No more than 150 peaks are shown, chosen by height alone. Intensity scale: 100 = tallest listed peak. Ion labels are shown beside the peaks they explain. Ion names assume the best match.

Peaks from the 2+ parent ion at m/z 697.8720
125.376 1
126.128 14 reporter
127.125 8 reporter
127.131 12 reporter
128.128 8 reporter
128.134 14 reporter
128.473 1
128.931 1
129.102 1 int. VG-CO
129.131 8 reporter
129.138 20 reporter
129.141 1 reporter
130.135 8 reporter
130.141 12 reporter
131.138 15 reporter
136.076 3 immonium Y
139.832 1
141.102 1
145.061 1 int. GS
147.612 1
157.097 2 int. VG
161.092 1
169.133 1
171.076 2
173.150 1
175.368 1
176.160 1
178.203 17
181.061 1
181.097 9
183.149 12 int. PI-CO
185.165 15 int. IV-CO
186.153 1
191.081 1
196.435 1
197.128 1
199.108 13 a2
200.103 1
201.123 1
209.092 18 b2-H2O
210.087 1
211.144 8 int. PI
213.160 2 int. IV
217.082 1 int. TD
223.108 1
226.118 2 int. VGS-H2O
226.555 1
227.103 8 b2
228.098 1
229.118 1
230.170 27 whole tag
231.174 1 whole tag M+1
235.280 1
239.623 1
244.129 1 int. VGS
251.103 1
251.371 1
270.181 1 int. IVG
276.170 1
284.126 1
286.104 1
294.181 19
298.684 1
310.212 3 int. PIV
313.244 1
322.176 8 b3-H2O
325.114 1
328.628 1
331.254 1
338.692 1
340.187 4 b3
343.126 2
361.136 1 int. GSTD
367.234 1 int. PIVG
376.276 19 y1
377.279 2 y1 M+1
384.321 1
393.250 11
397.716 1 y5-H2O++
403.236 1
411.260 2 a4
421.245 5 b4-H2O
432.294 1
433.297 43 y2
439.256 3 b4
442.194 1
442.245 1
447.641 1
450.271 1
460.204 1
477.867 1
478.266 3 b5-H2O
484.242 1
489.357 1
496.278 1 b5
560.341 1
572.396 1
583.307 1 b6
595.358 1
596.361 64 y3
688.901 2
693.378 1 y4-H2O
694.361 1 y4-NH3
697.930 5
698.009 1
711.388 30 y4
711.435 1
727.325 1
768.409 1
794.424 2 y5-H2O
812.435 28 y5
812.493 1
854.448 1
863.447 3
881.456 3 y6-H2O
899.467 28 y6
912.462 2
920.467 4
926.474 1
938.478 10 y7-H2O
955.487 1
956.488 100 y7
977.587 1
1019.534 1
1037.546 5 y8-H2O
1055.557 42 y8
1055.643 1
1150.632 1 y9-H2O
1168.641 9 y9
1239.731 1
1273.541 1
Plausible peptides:
1) EPIVGSTDYGK(+229.16)	99%
Mods: a TMT 6/10/11-plex tag on K11
Formula: C59[13C]4H100N13[15N]O21
Monoisotopic mass: 1393.7292 Da
Precursor error: +0.2 ppm
Matched intensity: 83%
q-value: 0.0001
From protein: Spectrin alpha chain, non-erythrocytic 1 (Sptan1, P16546)
Residues: 910-920
Organism: Mus musculus

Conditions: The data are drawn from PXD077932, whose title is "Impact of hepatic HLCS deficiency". The sample was sourced from Mus musculus. The sample: run type: fraction series; material: liver; genotype: Hlcs floxed; time: 24 h fasted; tmt mix: eGFP-injected control and iCre-injected Hlcs liver knockout; fraction: 8. Enzyme used for proteolysis: trypsin. The mass spectrometer used was Orbitrap Fusion Lumos, with HCD as the fragmentation method.